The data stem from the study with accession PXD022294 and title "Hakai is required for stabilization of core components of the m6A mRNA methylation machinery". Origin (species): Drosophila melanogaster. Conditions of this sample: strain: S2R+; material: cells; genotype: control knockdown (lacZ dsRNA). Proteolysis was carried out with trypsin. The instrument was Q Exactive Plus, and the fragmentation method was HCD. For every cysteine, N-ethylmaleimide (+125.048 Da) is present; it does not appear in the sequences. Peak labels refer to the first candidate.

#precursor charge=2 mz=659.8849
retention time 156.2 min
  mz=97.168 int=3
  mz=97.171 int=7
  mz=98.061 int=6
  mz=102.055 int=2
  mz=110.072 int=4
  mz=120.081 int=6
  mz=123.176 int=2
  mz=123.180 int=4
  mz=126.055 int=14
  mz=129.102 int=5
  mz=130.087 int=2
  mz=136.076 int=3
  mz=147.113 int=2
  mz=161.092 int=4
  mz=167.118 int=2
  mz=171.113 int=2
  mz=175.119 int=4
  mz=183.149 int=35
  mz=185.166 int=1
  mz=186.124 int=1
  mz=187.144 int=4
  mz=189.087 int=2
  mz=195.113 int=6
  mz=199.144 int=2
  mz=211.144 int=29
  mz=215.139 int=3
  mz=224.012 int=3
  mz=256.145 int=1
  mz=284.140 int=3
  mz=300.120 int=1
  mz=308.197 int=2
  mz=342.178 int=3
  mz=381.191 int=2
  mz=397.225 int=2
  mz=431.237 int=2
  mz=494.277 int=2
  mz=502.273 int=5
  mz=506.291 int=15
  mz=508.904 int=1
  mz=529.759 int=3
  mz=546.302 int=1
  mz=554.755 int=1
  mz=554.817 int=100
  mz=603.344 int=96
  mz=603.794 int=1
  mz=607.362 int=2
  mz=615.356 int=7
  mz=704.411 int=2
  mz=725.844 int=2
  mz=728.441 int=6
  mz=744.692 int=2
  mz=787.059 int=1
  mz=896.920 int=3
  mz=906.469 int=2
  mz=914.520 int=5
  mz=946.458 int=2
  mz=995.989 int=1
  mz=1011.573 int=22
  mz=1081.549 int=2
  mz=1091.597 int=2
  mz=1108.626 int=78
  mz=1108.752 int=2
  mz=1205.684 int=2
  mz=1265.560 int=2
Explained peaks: int. PP-CO (167.118); y1+ (175.119); a2+ (183.149); int. PP (195.113); b2+ (211.144); int. PW-CO (256.145); int. PW (284.140); b3+ (308.197); int. PPW (381.191); int. PWL (397.225); y3+ (431.237); int. PPWL (494.277); y4+ (502.273); y8++ (506.291); y9-NH3++ (546.302); y9++ (554.817); y10++ (603.344); int. PPWLI (607.362); y5+ (615.356); b6+ (704.411); y6+ (728.441); y7+ (914.520); y8+ (1011.573); y9-NH3+ (1091.597); y9+ (1108.626); y10+ (1205.684)
Sequence: IPPPWLIAQQR
Confidence in the match: 0.99
Competing matches: n/a
PTMs: none
Theoretical neutral mass: 1317.7557 Da
Precursor mass error: -0.4 ppm
Intensity explained: 79%
Backbone bonds with an ion: 9 of 10
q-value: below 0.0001
From protein: LD45152p (Sf3b2, Q9VQK7)
Residues: 478-488